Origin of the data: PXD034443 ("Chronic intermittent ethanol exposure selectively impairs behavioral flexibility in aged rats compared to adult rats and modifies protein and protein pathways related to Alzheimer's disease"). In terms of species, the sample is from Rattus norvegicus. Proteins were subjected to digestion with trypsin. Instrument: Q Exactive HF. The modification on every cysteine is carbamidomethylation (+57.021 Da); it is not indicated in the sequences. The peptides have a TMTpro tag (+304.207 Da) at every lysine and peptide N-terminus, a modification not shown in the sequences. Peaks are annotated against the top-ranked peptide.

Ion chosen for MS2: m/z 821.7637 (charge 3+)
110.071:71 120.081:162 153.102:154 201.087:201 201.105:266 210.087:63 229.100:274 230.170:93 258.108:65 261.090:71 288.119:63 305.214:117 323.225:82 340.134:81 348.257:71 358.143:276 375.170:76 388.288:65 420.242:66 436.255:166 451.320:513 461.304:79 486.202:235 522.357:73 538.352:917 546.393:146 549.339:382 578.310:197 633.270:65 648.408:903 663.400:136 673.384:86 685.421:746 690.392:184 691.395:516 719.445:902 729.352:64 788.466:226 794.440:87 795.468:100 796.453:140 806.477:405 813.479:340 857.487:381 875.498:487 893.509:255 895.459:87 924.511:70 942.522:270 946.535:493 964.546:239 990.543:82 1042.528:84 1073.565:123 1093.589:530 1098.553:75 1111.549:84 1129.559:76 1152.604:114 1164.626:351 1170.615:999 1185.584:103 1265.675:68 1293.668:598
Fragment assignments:
  120.081 immonium F
  201.087 int. AE
  201.105 int. PM-CO
  229.100 int. PM
  258.108 int. EQ
  261.090 int. ME
  288.119 int. SAE
  305.214 whole tag
  340.134 int. EPM-H2O
  358.143 int. EPM
  436.255 b_1+
  451.320 y_1+
  486.202 int. PMEQ
  538.352 y_2+
  549.339 b_2+
  633.270 int. PMEQF
  648.408 b_3+
  685.421 y_3+
  719.445 b_4+
  788.466 b_5-H2O+
  795.468 y_4-H2O+
  796.453 y_4-NH3+
  806.477 b_5+
  813.479 y_4+
  875.498 b_6-H2O+
  893.509 b_6+
  924.511 y_5-H2O+
  942.522 y_5+
  946.535 b_7-H2O+
  964.546 b_7+
  1073.565 y_6+
  1093.589 b_8+
  1152.604 y_7-H2O+
  1164.626 b_9+
  1170.615 y_7+
  1265.675 a_10+
  1293.668 b_10+
Leading candidate: MLVASSAEAEPMEQFSK - confident, 99%
Modifications: only the fixed ones | Molecular formula: C95[13C]14H177N21[15N]4O34S2 | Theoretical neutral mass: 2462.2682 Da | Precursor error: +0.4 ppm | Protein match: Trafficking protein particle complex subunit 8 (Trappc8, F1M9W9) | Precursor neutral mass: 2462.269 Da | Residues the ladder does not order: none